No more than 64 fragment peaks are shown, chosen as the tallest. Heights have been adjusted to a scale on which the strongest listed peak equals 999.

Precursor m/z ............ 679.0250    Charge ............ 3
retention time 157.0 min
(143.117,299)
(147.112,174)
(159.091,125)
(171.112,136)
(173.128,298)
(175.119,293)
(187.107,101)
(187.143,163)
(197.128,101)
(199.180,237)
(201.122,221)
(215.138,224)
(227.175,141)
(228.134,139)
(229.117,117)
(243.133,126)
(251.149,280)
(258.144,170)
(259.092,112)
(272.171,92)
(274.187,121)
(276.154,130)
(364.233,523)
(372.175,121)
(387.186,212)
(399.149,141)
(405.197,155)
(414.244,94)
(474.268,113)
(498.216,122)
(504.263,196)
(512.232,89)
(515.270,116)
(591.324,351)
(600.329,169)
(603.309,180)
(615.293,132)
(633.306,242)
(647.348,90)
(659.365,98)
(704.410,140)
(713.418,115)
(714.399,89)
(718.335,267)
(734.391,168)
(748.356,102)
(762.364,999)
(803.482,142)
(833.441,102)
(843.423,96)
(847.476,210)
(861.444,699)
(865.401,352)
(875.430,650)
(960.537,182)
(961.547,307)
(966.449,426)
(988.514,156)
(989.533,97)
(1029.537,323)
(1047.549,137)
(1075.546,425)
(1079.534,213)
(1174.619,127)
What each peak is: 147.112 y1; 276.154 y2; 405.197 y3; 504.263 y4; 633.306 y5; 875.430 y7; 988.514 y8; 1075.546 y9; 1174.619 y10; 251.149 b2; 364.233 b3; 647.348 b6; 861.444 b8; 1047.549 b10; 258.144 y2-H2O; 387.186 y3-H2O; 615.293 y5-H2O; 843.423 b8-H2O; 1029.537 b10-H2O; 515.270 b10-H2O 2+; 173.128 int. SI-CO; 187.107 int. VS; 199.180 int. II-CO; 201.122 int. SI; 215.138 int. IE-CO; 227.175 int. II; 229.117 int. EV; 243.133 int. IE; 259.092 int. EE; 372.175 int. IEE; 399.149 int. PADD; 498.216 int. PADDV
Putative peptide: LHLPADDVVSIIEEVEEK
Estimated probability: 99%
Other possibilities: none close
Backbone bonds with an ion: 12 of 17; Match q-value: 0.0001; Protein: Neurosecretory protein VGF (Vgf, Q0VGU4); Protein positions: 466-483; Precursor neutral mass: 2034.053 Da

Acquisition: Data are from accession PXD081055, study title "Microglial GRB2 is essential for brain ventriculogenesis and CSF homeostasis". Source species: Mus musculus. Recorded for this sample: material: whole brain; genotype: wild type (Grb2 fl/fl control). The digesting enzyme was trypsin. These are HCD spectra acquired on Q Exactive Plus.